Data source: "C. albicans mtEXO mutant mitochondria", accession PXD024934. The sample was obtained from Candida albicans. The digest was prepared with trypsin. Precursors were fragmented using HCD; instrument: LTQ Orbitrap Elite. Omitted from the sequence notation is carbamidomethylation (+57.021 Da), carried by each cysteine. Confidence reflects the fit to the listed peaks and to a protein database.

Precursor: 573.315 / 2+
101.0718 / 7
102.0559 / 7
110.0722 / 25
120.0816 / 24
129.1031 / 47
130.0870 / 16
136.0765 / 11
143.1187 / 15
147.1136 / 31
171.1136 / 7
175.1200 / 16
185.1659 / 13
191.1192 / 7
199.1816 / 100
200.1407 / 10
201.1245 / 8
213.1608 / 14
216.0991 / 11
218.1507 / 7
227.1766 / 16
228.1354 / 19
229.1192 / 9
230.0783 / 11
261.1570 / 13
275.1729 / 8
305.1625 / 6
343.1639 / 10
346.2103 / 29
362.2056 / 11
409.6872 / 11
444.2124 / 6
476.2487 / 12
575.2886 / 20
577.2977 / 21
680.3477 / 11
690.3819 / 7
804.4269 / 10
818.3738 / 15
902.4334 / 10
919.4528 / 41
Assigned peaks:
m/z 147.1136: y1 +K
m/z 261.1570: y2 +N
m/z 362.2056: y3 +T
m/z 476.2487: y4 +N
m/z 577.2977: y5 +T
m/z 690.3819: y6 +L
m/z 804.4269: y7 +N
m/z 919.4528: y8 +D
m/z 227.1766: b2 +LI
m/z 129.1031: y1-H2O
m/z 130.0870: y1-NH3
m/z 902.4334: y8-NH3
m/z 199.1816: a2
m/z 200.1407: int NL-CO
m/z 201.1245: int ID-CO
m/z 216.0991: int TN
m/z 228.1354: int NL
m/z 229.1192: int ID
m/z 230.0783: int DN
m/z 343.1639: int IDN
m/z 444.2124: int DNLT
Rank 1: LIDNLTNTNK
Reliability: very high, 99%
Monoisotopic mass: 1144.6088 Da
Taxon: Candida albicans
Measured neutral mass: 1144.615 Da
Residues whose order the peaks leave open: none